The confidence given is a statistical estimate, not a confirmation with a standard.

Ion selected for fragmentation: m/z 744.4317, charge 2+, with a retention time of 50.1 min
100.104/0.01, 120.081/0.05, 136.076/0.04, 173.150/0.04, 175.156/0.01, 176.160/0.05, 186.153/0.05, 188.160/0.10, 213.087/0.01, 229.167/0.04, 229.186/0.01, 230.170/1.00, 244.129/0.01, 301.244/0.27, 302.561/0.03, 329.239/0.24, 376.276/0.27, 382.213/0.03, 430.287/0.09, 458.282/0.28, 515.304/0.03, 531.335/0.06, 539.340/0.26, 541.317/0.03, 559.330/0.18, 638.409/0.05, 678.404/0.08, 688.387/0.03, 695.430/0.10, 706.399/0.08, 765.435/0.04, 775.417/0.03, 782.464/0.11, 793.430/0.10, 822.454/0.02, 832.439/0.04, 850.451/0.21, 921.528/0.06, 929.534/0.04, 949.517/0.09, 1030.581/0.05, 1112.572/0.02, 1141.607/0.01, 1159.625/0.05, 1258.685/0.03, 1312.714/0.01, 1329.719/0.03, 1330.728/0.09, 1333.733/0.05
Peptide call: (tmt)-VETFSGVYK(tmt)
Est. probability: 0.99
Mods: a TMT 6/10/11-plex tag on the N-terminus and a TMT 6/10/11-plex tag on K9
Precursor mass error: +3.4 ppm
Backbone bonds with an ion: 8 of 8
Protein: Small ribosomal subunit protein eS7 (Rps7, P62082)
Location: 170-178
Taxon: Mus musculus
Measured neutral mass: 1486.849 Da
Residues the ladder does not order: none
Peaks accounted for: 120.081 Imm-F, 136.076 Imm-Y, 230.170 whole tag, 244.129 internal SGV, 301.244 a1, 329.239 b1, 376.276 y1, 430.287 a2, 458.282 b2, 531.335 a3, 539.340 y2, 541.317 b3-18, 559.330 b3, 638.409 y3, 678.404 y4-17, 688.387 b4-18, 695.430 y4, 706.399 b4, 765.435 y5-17, 775.417 b5-18, 782.464 y5, 793.430 b5, 822.454 a6, 832.439 b6-18, 850.451 b6, 921.528 a7, 929.534 y6, 949.517 b7, 1030.581 y7, 1141.607 y8-18, 1159.625 y8

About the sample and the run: The sample was taken from Mus musculus. Conditions of this sample: material: skeletal muscle. The protease used was trypsin. Instrument for these spectra: Q Exactive HF.